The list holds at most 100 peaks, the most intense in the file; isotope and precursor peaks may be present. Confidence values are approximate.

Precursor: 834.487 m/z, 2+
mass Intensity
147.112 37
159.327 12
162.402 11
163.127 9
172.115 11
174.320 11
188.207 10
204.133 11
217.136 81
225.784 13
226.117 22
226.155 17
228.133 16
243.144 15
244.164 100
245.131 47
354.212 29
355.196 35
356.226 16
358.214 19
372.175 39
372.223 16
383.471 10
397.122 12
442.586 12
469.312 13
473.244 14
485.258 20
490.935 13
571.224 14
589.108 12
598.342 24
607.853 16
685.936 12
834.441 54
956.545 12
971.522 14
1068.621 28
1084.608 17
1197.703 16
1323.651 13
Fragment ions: y2 244.164; a2 217.136; b2 245.131; int. LEE 372.175; y1 147.112; y3-17 355.196; y3-18 354.212; y9 1068.621; int. QP 226.117; int. LEEL 485.258; b3 358.214; b9 1084.608; y2-18 226.155; int. LNK 356.226; b10 1197.703; y3 372.223; int. LN 228.133; int. NK 243.144; b8 971.522; int. LLNK 469.312
Suggested sequence: MLLNKLEELLVQPK, almost certain, 99%
Elemental formula: C76H134N18O21S | Monoisotopic mass: 1666.9692 Da | Bond coverage: 9 of 13 | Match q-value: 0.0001 | Protein match: DUF58 domain-containing protein (Fjoh_1349, A5FK90) | Species: Flavobacterium johnsoniae

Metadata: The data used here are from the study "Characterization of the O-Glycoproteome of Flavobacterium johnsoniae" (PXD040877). Organism: Flavobacterium johnsoniae UW101. The sample: strain: UW101; material: soluble fraction; extract: SDS-PAGE gel bands, trypsin digest. Protein cleavage by trypsin. Measured on Orbitrap Fusion Lumos.